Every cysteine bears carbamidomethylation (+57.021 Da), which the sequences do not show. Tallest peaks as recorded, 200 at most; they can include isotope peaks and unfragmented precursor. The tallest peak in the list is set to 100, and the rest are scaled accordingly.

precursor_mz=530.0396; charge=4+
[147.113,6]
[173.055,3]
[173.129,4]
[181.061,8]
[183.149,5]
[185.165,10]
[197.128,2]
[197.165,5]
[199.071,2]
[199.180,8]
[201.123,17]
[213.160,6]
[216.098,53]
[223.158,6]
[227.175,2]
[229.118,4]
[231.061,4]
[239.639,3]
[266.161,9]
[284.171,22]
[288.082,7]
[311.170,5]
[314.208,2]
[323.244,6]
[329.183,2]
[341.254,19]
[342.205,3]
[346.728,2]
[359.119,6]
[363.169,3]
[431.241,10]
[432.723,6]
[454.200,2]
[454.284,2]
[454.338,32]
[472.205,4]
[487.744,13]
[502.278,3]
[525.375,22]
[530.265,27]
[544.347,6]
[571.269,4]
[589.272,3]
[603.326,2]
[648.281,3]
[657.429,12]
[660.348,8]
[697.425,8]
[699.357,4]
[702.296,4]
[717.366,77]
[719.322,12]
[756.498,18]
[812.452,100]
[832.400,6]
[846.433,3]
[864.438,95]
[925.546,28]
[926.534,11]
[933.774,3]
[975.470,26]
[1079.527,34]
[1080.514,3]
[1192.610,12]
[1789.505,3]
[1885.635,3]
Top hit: KLVLAGDDLLSQFGGTAFHK
Probability: 99%
Other candidates: none
PTMs: none
Molecular formula: C97H153N25O28
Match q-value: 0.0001
Source protein: Putative myo-inositol-1-phosphate synthase (NVIE_008100, A0A060HP99)
Taxon: Nitrososphaera viennensis
Measured neutral mass: 2116.129 Da
Order not shown by the fragments: K1-V3, G6-D7, S11-Q12
Assignments: 147.11 [y1], 173.06 [internal GD], 173.13 [internal LS-CO], 185.17 [internal LV-CO], 199.18 [internal LL-CO], 201.12 [internal LS], 213.16 [internal LV], 216.10 [internal SQ], 227.18 [internal LL], 229.12 [internal DL], 231.06 [internal DD], 266.16 [y2-H2O], 284.17 [y2], 288.08 [internal GDD], 311.17 [internal LSQ-H2O], 314.21 [internal LLS], 323.24 [b3-H2O], 329.18 [internal LSQ], 341.25 [b3], 342.21 [internal DLL], 359.12 [internal AGDD], 363.17 [internal SQF], 431.24 [y3], 432.72 [y8++], 454.34 [b4], 487.74 [y9-H2O++], 502.28 [y4], 525.38 [b5], 603.33 [y5], 660.35 [y6], 697.43 [b7], 699.36 [y7-H2O], 717.37 [y7], 812.45 [b8], 832.40 [y16++], 846.43 [y8-H2O], 864.44 [y8], 975.47 [y9-NH3], 1079.53 [y10], 1192.61 [y11]

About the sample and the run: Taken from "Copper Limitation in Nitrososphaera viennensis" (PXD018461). The sample derives from Nitrososphaera viennensis EN76. The sample: strain: EN76; material: cells; treatment: copper limitation (TETA chelator); time: 13 days; extract: TRIzol protein extract. Proteolytic enzyme: trypsin. The spectra were recorded on Q Exactive Plus. Multiply charged fragments may be listed at their singly charged m/z, since the data were charge-deconvoluted.